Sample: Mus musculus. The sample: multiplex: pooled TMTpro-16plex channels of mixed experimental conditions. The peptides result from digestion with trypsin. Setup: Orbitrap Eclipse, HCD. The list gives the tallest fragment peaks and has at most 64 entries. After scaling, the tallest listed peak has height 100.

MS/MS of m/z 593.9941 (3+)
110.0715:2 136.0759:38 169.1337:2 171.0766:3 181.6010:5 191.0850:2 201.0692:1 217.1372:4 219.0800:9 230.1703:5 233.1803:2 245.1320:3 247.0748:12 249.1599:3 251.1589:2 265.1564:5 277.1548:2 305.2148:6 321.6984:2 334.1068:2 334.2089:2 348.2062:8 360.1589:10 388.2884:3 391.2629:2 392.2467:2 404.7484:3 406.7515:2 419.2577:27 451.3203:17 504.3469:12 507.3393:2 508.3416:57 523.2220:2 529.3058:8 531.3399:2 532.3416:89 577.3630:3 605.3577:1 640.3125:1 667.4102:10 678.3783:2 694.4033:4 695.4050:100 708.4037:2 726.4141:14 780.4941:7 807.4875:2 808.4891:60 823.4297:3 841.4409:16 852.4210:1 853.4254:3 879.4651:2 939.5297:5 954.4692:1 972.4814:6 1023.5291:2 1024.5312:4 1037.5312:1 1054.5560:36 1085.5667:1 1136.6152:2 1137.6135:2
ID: [TMTpro]-NIYLMDMSGK[TMTpro]
Confidence: 0.99
Also possible: none
Protein's organism: Mus musculus; Order not fixed by the main ion series: M7-S8
Matched peaks: b3 (695.4050); b2 (532.3416); b4 (808.4891); y2 (508.3416); imm(Y) (136.0759); b6 (1054.5560); b1 (419.2577); y1 (451.3203); y5 (841.4409); y4 (726.4141); MD internal (247.0748); a2 (504.3469); LMD internal (360.1589); a3 (667.4102); MS internal (219.0800); a4 (780.4941); y6 (972.4814); intact tag (305.2148); b5 (939.5297); LM-CO internal (217.1372); y3-H2O (577.3630); y5-H2O (823.4297); IY-CO internal (249.1599); LM internal (245.1320); y4-H2O (708.4037); a1 (391.2629); MS-CO internal (191.0850); DMS internal (334.1068); b3-NH3 (678.3783); YLMD internal (523.2220); IY internal (277.1548); b6-NH3 (1037.5312); y6-H2O (954.4692); y7 (1085.5667); MS-H2O internal (201.0692)